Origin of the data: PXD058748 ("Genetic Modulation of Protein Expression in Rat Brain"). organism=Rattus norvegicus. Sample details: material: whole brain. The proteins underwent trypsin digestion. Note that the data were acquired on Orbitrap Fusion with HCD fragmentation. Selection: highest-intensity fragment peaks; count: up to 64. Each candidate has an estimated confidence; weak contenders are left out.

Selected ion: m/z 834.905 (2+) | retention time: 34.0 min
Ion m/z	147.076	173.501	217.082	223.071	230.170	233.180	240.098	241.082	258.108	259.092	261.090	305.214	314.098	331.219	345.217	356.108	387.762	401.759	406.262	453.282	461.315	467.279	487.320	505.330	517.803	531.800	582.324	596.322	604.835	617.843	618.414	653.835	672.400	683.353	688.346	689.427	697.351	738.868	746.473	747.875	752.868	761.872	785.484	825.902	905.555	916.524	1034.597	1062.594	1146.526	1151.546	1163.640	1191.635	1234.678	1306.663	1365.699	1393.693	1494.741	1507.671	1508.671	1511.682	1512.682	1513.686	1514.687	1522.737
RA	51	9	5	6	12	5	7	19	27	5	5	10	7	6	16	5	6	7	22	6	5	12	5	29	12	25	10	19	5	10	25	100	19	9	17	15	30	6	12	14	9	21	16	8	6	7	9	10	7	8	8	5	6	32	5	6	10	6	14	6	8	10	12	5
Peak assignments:
147.076: y1 +Q
461.315: b1 +[TMTpro]-R
689.427: b3 +VE
467.279: b5^2 +IM
1062.594: b6 +E
531.800: b6^2
1191.635: b7 +E
596.322: b7^2
1306.663: b8 +D
653.835: b8^2
1393.693: b9 +S
697.351: b9^2
1522.737: b10 +E
761.872: b10^2
258.108: y2-H2O
259.092: y2-NH3
672.400: b3-NH3
785.484: b4-NH3
916.524: b5-NH3
688.346: b9-H2O^2
752.868: b10-H2O^2
1034.597: a6
1163.640: a7
1365.699: a9
1494.741: a10
825.902: precursor-H2O^2
217.082: internal-SE
261.090: internal-ME
305.214: cleaved tag
Rank 1: [TMTpro]-RVEIMEEDSEQ (prob. 99%)
Modified residues: a TMTpro tag on the N-terminus; Molecular formula: C62[13C]7H114N16[15N]2O27S; Intensity explained: 58%; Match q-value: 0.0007; Organism: Rattus norvegicus; Observed mass: 1667.795 Da; Order not fixed by the main ion series: V2-E3, I4-M5